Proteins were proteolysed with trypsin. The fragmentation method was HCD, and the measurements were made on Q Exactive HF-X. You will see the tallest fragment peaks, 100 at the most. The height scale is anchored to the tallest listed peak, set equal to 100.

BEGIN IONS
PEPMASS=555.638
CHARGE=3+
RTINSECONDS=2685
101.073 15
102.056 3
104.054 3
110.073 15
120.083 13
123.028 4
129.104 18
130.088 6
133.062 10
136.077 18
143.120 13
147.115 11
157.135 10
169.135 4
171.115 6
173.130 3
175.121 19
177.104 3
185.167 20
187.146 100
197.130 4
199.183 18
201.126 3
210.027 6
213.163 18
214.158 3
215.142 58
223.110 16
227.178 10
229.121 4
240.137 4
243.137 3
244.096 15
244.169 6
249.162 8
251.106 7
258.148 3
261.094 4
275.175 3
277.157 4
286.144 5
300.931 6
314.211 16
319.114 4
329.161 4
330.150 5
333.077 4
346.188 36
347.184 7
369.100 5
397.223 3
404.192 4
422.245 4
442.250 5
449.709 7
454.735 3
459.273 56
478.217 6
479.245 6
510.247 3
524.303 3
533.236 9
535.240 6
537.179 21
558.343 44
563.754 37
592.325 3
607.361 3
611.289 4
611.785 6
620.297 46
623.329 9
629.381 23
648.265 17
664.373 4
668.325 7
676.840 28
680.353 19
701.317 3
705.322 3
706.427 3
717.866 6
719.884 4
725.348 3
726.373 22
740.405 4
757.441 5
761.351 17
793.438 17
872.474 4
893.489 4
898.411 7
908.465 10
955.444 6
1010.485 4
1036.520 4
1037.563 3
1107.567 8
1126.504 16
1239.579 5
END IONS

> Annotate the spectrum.
175.121 (y1); 346.188 (y3); 459.273 (y4); 558.343 (y5); 629.381 (y6); 757.441 (y7); 872.474 (y8); 510.247 (b4); 623.329 (b5); 680.353 (b6); 793.438 (b7); 397.223 (b7++); 908.465 (b8); 454.735 (b8++); 1036.520 (b9); 1107.567 (b10); 329.161 (y3-NH3); 442.250 (y4-NH3); 330.150 (b3-NH3); 286.144 (internal-GID); 101.073 (immonium Q); 104.054 (immonium M); 136.077 (immonium Y)

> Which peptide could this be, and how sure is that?
KAM[Oxidation]YLGIDQAVIGNR
Confidence: 0.99
Runners-up: none in contention
Likely also present: TLVLIGNGHIDENDR (3+), giving 215.142 (b2); 314.211 (b3); 404.192 (y3); 533.236 (y4); 648.265 (y5); 761.351 (y6); 898.411 (y7); 1126.504 (y10)